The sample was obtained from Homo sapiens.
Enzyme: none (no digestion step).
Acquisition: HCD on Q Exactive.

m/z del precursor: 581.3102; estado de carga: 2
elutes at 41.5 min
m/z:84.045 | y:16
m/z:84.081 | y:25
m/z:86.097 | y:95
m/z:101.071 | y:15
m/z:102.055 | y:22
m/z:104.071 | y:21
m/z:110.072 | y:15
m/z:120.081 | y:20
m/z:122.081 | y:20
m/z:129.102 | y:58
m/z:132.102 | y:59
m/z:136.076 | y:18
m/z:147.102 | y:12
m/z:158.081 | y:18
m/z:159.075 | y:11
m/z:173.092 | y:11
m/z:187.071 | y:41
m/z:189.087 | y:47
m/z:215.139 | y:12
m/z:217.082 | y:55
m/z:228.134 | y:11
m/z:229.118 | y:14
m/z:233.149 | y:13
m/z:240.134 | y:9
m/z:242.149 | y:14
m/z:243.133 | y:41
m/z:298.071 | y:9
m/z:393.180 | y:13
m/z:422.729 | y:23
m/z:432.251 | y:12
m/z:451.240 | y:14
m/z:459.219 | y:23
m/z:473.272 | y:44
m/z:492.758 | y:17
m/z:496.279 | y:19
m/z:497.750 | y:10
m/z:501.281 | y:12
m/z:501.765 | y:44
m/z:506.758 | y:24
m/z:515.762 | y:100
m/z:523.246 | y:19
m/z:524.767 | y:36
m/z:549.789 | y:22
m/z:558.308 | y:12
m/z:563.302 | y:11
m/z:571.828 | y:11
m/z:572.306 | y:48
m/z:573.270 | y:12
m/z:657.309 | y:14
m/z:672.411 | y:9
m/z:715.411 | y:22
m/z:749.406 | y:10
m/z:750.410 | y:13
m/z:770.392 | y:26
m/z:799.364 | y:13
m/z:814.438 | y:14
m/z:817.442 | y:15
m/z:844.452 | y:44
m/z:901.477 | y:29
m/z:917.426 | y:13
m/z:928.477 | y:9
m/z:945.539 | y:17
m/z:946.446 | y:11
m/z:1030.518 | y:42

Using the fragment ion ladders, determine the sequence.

Precursor m/z 581.3102 at 2+ works out to 1160.606 Da neutral mass.

y series read C-terminus first; origin at water plus a proton (19.018):
y1 132.102: +113.084 = L/I
y? 817.442: +685.340 = a gap that this step does not resolve
y? 945.539: +128.097 = K
What remains between the final y ion and the whole peptide (MH+)? 216.07 = possibly C + L/I, or D + T, or E + S

b ladder from the N-terminus, baseline proton = 1.007:
b2 217.082: +216.075 = possibly C + L/I, or D + T, or E + S
b4 501.281: +284.199 = possibly K + R
b6 715.411: +214.130 = possibly L/I + T
b7 844.452: +129.041 = E
b8 901.477: +57.025 = G
b9 1030.518: +129.041 = E
Last b ion to MH+ minus water: 113.08 = L/I

Given the precursor mass, the b ion at 501.281 and the y ion at 817.442 break bonds that are 156.10 apart: R

Together the steps give {216.075}KR{214.130}EGEL, with each open stretch written as its mass. Leu and Ile weigh the same, so both are written L.

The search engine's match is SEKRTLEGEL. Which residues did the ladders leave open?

216.075 = SE (calculated 216.075)
214.130 = TL (calculated 214.132)
Calculated mass 1160.604 Da; observed 1160.606 Da.

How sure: firm, 99%
Fragment matches: imm E-H2O 84.05 | imm K-NH3 84.08 | imm L/I 86.10 | imm E 102.06 | y1+ 132.10 | int. EG-CO 159.08 | int. EG 187.07 | a2+ 189.09 | int. TL 215.14 | b2+ 217.08 | y2-H2O+ 243.13 | b7++ 422.73 | b8++ 451.24 | y8++ 473.27 | b4+ 501.28 | b9-H2O++ 506.76 | b9++ 515.76 | prec-H2O++ 572.31 | b6+ 715.41 | y7+ 817.44 | b7+ 844.45 | b8+ 901.48 | y8+ 945.54 | b9+ 1030.52